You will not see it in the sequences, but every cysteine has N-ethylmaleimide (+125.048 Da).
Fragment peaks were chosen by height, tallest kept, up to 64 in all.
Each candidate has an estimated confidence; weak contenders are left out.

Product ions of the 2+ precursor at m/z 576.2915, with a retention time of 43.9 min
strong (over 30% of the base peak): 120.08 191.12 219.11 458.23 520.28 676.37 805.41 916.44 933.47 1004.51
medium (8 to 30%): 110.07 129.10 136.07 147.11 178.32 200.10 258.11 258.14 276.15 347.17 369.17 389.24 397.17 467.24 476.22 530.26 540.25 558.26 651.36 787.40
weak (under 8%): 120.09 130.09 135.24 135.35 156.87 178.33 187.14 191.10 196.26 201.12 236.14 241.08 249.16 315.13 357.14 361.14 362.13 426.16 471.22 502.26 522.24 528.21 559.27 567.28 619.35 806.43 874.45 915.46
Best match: FAQEGVMLEK
Assignment confidence: 0.99
Other candidates: -
Mods: none; Molecular formula: C51H82N12O16S; Monoisotopic mass: 1150.5692 Da; Share of listed intensity explained: 76%; Bond coverage: 9 of 9; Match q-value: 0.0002; Precursor neutral mass: 1150.568 Da; Order not fixed by the main ion series: none
Fragment matches: 120.08 [Imm-F], 129.10 [y1-H2O], 130.09 [y1-NH3], 147.11 [y1], 191.12 [a2], 200.10 [int. AQ], 219.11 [b2], 258.11 [int. QE], 258.14 [y2-H2O], 276.15 [y2], 315.13 [int. QEG], 347.17 [b3], 389.24 [y3], 458.23 [y8-H2O++], 467.24 [y8++], 476.22 [b4], 520.28 [y4], 567.28 [precursor-H2O++], 619.35 [y5], 676.37 [y6], 787.40 [y7-H2O], 805.41 [y7], 915.46 [y8-H2O], 916.44 [y8-NH3], 933.47 [y8], 1004.51 [y9]

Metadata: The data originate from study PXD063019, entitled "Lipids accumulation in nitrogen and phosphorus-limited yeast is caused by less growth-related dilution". The study covers Yarrowia lipolytica and Rhodotorula toruloides. The sample: strain: IFO0880; material: cells; method: label-free data-dependent acquisition, Orbitrap Fusion Lumos. The enzyme used for digestion was trypsin. Fragmentation technique: HCD.